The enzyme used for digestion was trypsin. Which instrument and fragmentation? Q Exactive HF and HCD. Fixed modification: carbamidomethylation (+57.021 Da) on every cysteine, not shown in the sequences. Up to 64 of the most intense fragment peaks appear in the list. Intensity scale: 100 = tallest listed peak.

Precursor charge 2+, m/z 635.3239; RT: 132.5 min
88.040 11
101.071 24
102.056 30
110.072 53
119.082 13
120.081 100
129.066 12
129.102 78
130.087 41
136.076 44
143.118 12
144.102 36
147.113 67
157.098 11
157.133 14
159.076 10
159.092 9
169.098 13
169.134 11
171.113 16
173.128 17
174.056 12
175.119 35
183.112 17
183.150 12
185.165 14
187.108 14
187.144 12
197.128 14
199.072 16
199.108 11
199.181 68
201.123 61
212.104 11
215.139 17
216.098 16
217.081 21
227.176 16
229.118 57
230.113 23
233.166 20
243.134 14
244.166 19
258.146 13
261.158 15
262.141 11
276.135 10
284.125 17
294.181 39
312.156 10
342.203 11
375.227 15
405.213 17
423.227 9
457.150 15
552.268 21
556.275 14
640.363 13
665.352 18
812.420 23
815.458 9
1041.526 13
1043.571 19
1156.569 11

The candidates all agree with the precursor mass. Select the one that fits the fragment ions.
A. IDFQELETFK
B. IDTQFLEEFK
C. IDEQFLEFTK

The answer is IDTQFLEEFK, option B. Counting the matched b and y ions gives 5 for A, 8 for B and 4 for C.

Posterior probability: 99%
Assignments: 88.040 immonium D, 101.071 immonium Q, 102.056 immonium E, 120.081 immonium F, 129.102 y_1-H2O+, 130.087 y_1-NH3+, 147.113 y_1+, 201.123 a_2+, 229.118 b_2+, 294.181 y_2+, 312.156 b_3-H2O+, 405.213 y_3-H2O+, 423.227 y_3+, 552.268 y_4+, 665.352 y_5+, 812.420 y_6+, 1041.526 y_8+